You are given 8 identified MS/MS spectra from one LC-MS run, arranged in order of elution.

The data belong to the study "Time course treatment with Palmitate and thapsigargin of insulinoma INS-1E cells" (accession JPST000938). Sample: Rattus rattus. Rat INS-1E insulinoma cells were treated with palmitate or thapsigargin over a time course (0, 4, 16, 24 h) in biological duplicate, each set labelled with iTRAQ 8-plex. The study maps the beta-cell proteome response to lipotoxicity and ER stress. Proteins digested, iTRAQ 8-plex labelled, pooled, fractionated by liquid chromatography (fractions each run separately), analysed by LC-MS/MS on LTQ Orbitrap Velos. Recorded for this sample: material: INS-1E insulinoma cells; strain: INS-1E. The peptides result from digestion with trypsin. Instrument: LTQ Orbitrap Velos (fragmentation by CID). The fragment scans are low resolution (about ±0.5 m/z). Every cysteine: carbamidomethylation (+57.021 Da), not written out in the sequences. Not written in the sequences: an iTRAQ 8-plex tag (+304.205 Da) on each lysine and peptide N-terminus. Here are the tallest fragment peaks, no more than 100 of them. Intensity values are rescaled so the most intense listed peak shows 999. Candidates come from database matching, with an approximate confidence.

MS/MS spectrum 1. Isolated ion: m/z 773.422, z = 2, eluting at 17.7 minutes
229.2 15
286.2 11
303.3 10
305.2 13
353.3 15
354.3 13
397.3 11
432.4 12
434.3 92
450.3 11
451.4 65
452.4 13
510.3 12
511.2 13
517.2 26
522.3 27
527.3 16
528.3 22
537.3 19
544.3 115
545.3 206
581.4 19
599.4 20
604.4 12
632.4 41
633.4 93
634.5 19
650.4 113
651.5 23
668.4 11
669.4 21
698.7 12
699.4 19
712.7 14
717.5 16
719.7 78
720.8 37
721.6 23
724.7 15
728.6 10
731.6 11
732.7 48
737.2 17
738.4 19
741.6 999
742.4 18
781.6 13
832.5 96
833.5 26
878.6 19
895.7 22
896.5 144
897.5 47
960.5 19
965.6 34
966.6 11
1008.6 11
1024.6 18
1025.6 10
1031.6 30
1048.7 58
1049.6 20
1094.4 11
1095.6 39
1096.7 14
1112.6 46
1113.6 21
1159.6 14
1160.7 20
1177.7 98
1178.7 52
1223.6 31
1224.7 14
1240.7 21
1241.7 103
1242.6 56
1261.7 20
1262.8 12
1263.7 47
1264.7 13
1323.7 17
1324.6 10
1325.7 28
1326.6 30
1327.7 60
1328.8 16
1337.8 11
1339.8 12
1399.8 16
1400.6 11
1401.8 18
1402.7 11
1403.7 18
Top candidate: EM[Oxidation]SIDQAK, strong, 90%
Intensity explained: 20%
Peak identities: {"b5+": 896.5, "y3+": 650.4, "y3-NH3+": 633.4, "b1+": 434.3, "y1+": 451.4, "b5+ isotope": 897.5, "y7+": 1112.6, "y3-H2O+": 632.4, "y6+": 965.6, "y2+": 522.3, "y3+ isotope": 651.5, "y7+ isotope": 1113.6, "y3-NH3+ isotope": 634.5, "y1+ isotope": 452.4, "y6+ isotope": 966.6}

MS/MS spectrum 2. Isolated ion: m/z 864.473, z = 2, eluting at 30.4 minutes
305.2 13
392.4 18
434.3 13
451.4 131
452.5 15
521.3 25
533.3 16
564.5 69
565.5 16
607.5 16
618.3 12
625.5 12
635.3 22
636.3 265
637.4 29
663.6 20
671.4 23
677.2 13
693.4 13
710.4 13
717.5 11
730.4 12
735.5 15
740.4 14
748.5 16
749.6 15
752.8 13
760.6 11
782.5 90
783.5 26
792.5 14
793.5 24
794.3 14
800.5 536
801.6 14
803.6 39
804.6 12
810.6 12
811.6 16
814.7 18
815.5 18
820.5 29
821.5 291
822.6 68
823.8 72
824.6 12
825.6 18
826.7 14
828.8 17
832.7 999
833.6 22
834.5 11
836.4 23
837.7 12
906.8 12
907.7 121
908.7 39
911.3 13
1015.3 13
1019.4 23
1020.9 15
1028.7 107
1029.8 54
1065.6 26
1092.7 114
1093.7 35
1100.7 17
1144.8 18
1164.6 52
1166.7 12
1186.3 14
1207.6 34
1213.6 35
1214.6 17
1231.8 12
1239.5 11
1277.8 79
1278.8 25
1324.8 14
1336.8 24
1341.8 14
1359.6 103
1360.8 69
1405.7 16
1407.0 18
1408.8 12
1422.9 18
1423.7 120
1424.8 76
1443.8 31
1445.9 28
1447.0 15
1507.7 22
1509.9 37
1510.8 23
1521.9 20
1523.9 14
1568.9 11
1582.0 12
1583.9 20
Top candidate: SEDGQPM[Oxidation]VLK, very strong, 99%
Intensity explained: 31%
Peak identities: {"b5+": 821.5, "b3+": 636.3, "y1+": 451.4, "y5+": 907.7, "y7+": 1092.7, "b9+": 1277.8, "y2+": 564.5, "b5+ isotope": 822.6, "b8+": 1164.6, "b5-H2O+": 803.6, "y5+ isotope": 908.7, "y7+ isotope": 1093.7, "y8+": 1207.6, "b3+ isotope": 637.4, "b7+": 1065.6, "b9+ isotope": 1278.8, "b2+": 521.3, "y9+": 1336.8, "y3+": 663.6, "y2+ isotope": 565.5, "y1+ isotope": 452.5, "b5-H2O+ isotope": 804.6}

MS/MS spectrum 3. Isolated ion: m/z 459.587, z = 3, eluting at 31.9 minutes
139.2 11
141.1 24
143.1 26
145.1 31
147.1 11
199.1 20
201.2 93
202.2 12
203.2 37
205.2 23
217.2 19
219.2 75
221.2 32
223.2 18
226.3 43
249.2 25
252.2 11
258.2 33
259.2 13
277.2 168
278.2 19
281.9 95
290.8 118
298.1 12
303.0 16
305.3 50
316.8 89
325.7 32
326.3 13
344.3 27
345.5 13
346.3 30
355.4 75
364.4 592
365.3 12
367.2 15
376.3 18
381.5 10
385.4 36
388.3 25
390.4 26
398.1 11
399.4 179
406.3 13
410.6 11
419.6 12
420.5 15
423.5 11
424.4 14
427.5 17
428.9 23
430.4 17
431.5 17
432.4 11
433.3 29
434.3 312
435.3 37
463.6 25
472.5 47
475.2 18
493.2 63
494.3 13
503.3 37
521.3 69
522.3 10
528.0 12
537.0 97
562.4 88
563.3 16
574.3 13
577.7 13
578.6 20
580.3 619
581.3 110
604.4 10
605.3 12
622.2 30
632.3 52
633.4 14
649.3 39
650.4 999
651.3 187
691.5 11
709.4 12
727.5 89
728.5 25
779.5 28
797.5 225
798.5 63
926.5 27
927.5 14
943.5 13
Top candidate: AM[Oxidation]GM[Oxidation]AQK, strong, 95%
Intensity explained: 61%
Peak identities: {"y3+": 650.4, "b3+": 580.3, "b4++": 364.4, "y1-NH3+": 434.3, "y4+": 797.5, "y3+ isotope": 651.3, "y4++": 399.4, "b3+ isotope": 581.3, "b4+": 727.5, "b3-H2O+ or y2-NH3+": 562.4, "y1++": 226.3, "y1-NH3+ isotope": 435.3, "y1-H2O+": 433.3, "b6+": 926.5, "b4+ isotope": 728.5, "b6+ isotope": 927.5}

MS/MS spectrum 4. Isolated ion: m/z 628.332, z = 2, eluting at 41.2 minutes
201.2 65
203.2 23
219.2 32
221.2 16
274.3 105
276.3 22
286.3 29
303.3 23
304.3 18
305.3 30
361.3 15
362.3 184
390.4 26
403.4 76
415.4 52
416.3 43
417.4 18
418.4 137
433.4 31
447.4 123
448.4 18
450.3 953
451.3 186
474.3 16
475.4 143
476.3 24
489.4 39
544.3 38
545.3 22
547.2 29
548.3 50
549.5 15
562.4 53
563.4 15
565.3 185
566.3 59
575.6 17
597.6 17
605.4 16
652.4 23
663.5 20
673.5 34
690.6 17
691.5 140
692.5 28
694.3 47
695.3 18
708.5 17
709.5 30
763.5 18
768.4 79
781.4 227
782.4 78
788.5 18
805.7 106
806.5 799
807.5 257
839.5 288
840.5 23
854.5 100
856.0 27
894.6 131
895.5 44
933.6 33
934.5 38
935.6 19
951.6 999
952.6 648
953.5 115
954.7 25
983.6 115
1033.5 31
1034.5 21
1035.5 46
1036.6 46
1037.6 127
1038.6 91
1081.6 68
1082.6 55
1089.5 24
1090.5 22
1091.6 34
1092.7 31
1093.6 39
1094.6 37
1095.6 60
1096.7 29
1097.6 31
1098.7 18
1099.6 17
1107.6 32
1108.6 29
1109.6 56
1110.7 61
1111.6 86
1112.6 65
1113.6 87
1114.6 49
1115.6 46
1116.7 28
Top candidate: GLSEDFQR, very strong, 99%
Intensity explained: 46%
Peak identities: {"y3+": 450.3, "b5+": 806.5, "b5+ isotope": 807.5, "y6+": 781.4, "y3+ isotope": 451.3, "y4+": 565.3, "b1+": 362.3, "b2+": 475.4, "b4+": 691.5, "y7+": 894.6, "a2+": 447.4, "y4-H2O++": 274.3, "y6+ isotope": 782.4, "b7+": 1081.6, "y4+ isotope": 566.3, "b7+ isotope": 1082.6, "b3+": 562.4, "y4-NH3+": 548.3, "y5+": 694.3, "y7+ isotope": 895.5, "b4-H2O+": 673.5, "y3-NH3+": 433.4, "y2-NH3+": 286.3, "y4-H2O+": 547.2, "b4+ isotope": 692.5, "b2+ isotope": 476.3, "y2+": 303.3, "y5+ isotope": 695.3, "y4-NH3+ isotope": 549.5, "b3+ isotope": 563.4}

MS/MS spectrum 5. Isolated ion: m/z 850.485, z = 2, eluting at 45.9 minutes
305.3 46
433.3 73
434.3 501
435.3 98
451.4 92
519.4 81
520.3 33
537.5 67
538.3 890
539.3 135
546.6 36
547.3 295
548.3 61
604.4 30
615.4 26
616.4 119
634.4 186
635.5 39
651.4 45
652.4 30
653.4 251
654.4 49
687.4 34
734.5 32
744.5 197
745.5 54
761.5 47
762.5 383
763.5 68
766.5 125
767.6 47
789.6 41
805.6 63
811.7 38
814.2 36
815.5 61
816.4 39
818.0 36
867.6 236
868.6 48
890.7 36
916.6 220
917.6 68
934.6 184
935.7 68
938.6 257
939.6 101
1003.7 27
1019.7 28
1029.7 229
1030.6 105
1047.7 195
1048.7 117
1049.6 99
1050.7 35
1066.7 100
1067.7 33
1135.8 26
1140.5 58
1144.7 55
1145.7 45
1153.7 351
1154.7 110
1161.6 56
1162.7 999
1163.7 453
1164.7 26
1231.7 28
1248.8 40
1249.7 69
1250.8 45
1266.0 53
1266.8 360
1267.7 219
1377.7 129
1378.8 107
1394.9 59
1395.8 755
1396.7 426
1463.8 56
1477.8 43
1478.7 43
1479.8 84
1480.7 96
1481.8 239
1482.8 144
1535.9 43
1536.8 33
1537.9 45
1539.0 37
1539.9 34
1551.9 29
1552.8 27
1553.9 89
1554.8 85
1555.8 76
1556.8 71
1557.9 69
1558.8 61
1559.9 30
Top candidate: ELSQATIDSK, very strong, 99%
Intensity explained: 66%
Peak identities: {"b8+": 1162.7, "y2+": 538.3, "b1+": 434.3, "b8+ isotope": 1163.7, "b4+": 762.5, "y9+": 1266.8, "y8+": 1153.7, "b2+": 547.3, "y6+": 938.6, "y3+": 653.4, "y5+": 867.6, "b7-H2O+": 1029.7, "b6-H2O+": 916.6, "y9+ isotope": 1267.7, "b4-H2O+": 744.5, "b7+": 1047.7, "b3+": 634.4, "b6+": 934.6, "y2+ isotope": 539.3, "y4+": 766.5, "b3-H2O+": 616.4, "y8+ isotope": 1154.7, "y6+ isotope": 939.6, "y7+": 1066.7, "b1+ isotope": 435.3, "y1+": 451.4, "a2+": 519.4, "y1-H2O+": 433.3, "b9+": 1249.7, "b4+ isotope": 763.5, "b6+ isotope": 935.7, "a5+": 805.6, "b2+ isotope": 548.3, "b5-H2O+": 815.5, "b8-H2O+": 1144.7, "y3+ isotope": 654.4, "y5+ isotope": 868.6, "y4+ isotope": 767.6, "b9+ isotope": 1250.8, "y9-H2O+": 1248.8, "b5-H2O+ isotope": 816.4, "y7+ isotope": 1067.7, "a4+": 734.5, "b9-H2O+": 1231.7, "a7+": 1019.7, "y8-H2O+": 1135.8}

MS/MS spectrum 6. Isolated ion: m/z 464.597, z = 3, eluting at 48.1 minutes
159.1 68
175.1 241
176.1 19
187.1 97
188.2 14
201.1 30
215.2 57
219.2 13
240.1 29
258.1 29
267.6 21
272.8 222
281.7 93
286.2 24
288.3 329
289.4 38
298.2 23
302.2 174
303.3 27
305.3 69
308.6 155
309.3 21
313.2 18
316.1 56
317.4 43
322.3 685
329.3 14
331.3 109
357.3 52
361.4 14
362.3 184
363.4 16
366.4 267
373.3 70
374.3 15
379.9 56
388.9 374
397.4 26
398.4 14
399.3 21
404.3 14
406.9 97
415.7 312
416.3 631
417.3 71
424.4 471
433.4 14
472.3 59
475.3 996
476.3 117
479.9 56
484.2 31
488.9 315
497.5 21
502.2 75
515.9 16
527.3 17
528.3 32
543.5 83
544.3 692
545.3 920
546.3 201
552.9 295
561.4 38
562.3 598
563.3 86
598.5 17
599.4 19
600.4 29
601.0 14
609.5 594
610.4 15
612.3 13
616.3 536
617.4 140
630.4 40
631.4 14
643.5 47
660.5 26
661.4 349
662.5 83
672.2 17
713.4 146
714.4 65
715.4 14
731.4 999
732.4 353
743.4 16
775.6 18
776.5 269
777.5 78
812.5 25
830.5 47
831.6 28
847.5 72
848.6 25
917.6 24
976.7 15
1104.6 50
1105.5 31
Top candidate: GISVDAEQIR, very strong, 99%
Intensity explained: 76%
Peak identities: {"y6+": 731.4, "b2+": 475.3, "y4+": 545.3, "y3+": 416.3, "b3+": 562.3, "b9++": 609.5, "y5+": 616.3, "b6++": 424.4, "b5++": 388.9, "y6+ isotope": 732.4, "b4+": 661.4, "y2+": 288.3, "b7++": 488.9, "y7++": 415.7, "b8++": 552.9, "b5+": 776.5, "y6++": 366.4, "y1+": 175.1, "y4+ isotope": 546.3, "b1+": 362.3, "y5++": 308.6, "y6-H2O+": 713.4, "y5+ isotope": 617.4, "b2+ isotope": 476.3, "b4++": 331.3, "y7-H2O++": 406.9, "b3++": 281.7, "b3+ isotope": 563.3, "b4+ isotope": 662.5, "b5+ isotope": 777.5, "b6+": 847.5, "y3+ isotope": 417.3, "b8+": 1104.6, "y7+": 830.5, "b4-H2O+": 643.5, "y4-NH3+": 528.3, "b8+ isotope": 1105.5, "b9-H2O++": 600.4, "y7+ isotope": 831.6, "b6+ isotope": 848.6, "y8+": 917.6, "y3-NH3+": 399.3, "b1+ isotope": 363.4}

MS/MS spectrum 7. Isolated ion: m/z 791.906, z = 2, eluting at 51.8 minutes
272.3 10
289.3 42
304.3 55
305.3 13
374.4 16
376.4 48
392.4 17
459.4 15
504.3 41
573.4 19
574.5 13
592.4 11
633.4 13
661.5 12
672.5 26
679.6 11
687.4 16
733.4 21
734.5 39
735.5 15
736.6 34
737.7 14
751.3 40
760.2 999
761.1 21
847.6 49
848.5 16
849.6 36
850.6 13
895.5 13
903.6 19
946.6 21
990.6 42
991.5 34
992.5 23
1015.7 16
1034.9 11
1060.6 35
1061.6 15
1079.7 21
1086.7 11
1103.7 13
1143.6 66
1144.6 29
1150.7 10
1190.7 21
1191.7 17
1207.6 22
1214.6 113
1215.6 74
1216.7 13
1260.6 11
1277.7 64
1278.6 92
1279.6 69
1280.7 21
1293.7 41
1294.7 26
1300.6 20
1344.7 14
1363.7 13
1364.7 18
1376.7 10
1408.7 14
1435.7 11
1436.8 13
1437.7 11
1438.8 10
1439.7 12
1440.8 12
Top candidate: AM[Oxidation]NVLTEAEER, strong, 90%
Intensity explained: 18%
Peak identities: {"y2+": 304.3, "y7+": 847.6, "b1+": 376.4, "y4+": 504.3, "y6+": 734.5, "b5+": 849.6, "y9+": 1060.6, "b4+": 736.6, "y10+": 1207.6, "y8+": 946.6, "y10-NH3+": 1190.7, "b7+": 1079.7, "y10-NH3+ isotope": 1191.7, "y7+ isotope": 848.5, "y6+ isotope": 735.5, "b4+ isotope": 737.7, "b5+ isotope": 850.6}

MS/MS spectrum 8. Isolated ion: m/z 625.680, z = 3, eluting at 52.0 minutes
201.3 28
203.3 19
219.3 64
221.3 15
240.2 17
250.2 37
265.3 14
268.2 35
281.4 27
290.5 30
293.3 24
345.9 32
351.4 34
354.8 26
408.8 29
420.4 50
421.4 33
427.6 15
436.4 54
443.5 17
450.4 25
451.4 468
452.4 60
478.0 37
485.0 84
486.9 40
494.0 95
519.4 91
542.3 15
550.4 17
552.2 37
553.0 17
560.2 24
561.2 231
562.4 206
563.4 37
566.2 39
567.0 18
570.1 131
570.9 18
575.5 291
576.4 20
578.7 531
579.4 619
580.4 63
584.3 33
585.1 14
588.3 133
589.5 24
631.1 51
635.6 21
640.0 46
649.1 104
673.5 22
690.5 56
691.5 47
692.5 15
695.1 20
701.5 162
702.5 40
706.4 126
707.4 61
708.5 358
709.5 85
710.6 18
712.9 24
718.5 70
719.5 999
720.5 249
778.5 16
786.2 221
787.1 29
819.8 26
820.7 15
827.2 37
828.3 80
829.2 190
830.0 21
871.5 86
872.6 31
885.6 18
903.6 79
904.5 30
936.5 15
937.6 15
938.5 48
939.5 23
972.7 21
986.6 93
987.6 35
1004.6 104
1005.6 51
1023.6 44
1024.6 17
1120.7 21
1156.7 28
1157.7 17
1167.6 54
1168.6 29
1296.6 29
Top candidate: DVSLPSTYEQK, very strong, 99%
Intensity explained: 66%
Peak identities: {"b4+": 719.5, "y2+": 579.4, "y7++": 578.7, "y1+": 451.4, "y3+": 708.5, "b8-H2O++": 575.5, "b4+ isotope": 720.5, "b4-H2O+": 701.5, "b3-H2O+": 588.3, "y7-H2O++": 570.1, "b7+": 1004.6, "b9++": 649.1, "b7-H2O++": 494.0, "b7-H2O+": 986.6, "b2+": 519.4, "y4+": 871.5, "y3+ isotope": 709.5, "b6+": 903.6, "y2+ isotope": 580.4, "y3-H2O+": 690.5, "b8+": 1167.6, "b7+ isotope": 1005.6, "b1+": 420.4, "b4-H2O+ isotope": 702.5, "y5++": 486.9, "b7-H2O+ isotope": 987.6, "y4+ isotope": 872.6, "b6+ isotope": 904.5, "b5++": 408.8, "b9+": 1296.6, "b8+ isotope": 1168.6, "y7+": 1156.7, "y3++": 354.8, "b3-H2O+ isotope": 589.5, "y8++": 635.6, "y5+": 972.7, "y7+ isotope": 1157.7}